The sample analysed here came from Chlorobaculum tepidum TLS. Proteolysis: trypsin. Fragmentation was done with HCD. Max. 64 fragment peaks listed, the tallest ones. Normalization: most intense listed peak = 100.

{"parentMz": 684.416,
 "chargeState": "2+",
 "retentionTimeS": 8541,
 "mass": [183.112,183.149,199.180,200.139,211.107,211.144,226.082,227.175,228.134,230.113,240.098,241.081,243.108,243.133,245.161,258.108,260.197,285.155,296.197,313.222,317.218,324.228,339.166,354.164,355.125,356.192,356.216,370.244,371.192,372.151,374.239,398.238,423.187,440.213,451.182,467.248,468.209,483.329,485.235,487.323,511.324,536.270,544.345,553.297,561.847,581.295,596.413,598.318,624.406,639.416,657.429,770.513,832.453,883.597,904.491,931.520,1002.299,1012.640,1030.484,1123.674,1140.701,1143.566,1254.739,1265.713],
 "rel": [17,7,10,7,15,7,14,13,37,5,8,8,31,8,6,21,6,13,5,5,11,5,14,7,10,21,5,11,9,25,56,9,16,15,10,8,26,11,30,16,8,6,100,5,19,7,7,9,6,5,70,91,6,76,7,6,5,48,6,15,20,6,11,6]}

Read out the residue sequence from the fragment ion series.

From precursor m/z 684.416 and charge 2+, the neutral mass comes to 1366.817 Da.

In the y series, reading runs from the C-terminus and begins at water plus a proton (19.018):
y2 260.197: +241.179 = a mass that would fit K + L/I
y3 317.218: +57.021 = G
y4 374.239: +57.021 = G
y5 487.323: +113.084 = L/I
y6 544.345: +57.022 = G
y7 657.429: +113.084 = L/I
y8 770.513: +113.084 = L/I
y9 883.597: +113.084 = L/I
y10 1012.640: +129.043 = E
y11 1140.701: +128.061 = Q
y12 1254.739: +114.038 = N
Taking the last y ion from MH+ leaves 113.09 = L/I

Beginning at a proton (1.007), read the b ions from the N-terminus:
b2 228.134: +227.127 = a mass that would fit A + R, or L/I + N, or Q + V
b3 356.192: +128.058 = Q
b4 485.235: +129.043 = E
b5 598.318: +113.083 = L/I

Result: LNQELLLGLGG[241.179], incomplete where a mass is shown. L stands for leucine or isoleucine, which have the same mass.

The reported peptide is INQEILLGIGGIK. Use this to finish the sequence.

The gap of 241.179 is IK, calculated 241.179.
Peptide mass: 1366.818 Da (calculated).

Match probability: 99%
Labelled peaks: 199.180 int IL-CO, 200.139 a2, 211.107 b2-NH3, 227.175 int IL, 228.134 b2, 230.113 int QE-CO, 240.098 int QE-H2O, 243.108 int NQ, 243.133 int EI, 258.108 int QE, 260.197 y2, 285.155 int GIGG, 317.218 y3, 339.166 b3-NH3, 356.192 b3, 356.216 int EIL, 371.192 int QEI, 372.151 int NQE, 374.239 y4, 468.209 b4-NH3, 485.235 b4, 487.323 y5, 544.345 y6, 561.847 y11-H2O++, 581.295 b5-NH3, 598.318 b5, 657.429 y7, 770.513 y8, 883.597 y9, 1012.640 y10, 1123.674 y11-NH3, 1140.701 y11, 1254.739 y12